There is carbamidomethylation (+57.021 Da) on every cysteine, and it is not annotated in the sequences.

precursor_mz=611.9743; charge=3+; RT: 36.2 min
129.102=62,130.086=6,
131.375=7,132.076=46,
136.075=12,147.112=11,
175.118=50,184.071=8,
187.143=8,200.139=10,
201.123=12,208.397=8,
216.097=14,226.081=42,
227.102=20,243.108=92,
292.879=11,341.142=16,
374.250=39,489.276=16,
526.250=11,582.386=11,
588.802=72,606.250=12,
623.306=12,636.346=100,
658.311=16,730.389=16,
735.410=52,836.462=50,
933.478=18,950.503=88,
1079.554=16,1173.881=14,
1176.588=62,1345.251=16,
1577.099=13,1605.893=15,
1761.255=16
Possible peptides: no peptide assigned

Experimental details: Organism of origin: Homo sapiens. Sample conditions: material: urine; method: MStern blot, Q Exactive, 75 min gradient, DDA. Proteolytic enzyme: trypsin. Spectra were acquired by HCD fragmentation.